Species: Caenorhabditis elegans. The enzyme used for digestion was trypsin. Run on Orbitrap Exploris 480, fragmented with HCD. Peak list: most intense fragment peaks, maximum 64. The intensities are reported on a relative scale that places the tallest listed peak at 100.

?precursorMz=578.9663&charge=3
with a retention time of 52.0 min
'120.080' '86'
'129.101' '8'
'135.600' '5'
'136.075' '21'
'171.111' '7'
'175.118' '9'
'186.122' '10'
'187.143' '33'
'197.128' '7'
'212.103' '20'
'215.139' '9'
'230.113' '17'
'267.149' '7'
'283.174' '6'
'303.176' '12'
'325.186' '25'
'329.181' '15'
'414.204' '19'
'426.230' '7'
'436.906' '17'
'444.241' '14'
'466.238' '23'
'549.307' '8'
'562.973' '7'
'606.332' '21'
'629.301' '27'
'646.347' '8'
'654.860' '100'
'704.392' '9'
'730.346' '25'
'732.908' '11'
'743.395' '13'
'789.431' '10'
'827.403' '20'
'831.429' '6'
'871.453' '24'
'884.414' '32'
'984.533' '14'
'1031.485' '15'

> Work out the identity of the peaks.
120.080 [immonium F]; 136.075 [immonium Y]; 175.118 [y1]; 187.143 [a2]; 197.128 [b2-H2O]; 212.103 [internal TQ-H2O]; 215.139 [b2]; 230.113 [internal TQ]; 303.176 [y2]; 414.204 [y6++]; 426.230 [b4-H2O]; 444.241 [b4]; 466.238 [y3]; 629.301 [y4]; 704.392 [b6]; 730.346 [y5]; 827.403 [y6]; 884.414 [y7]; 1031.485 [y8]

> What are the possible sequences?
LTTQIFFGPTYYQR (prob. 0.99)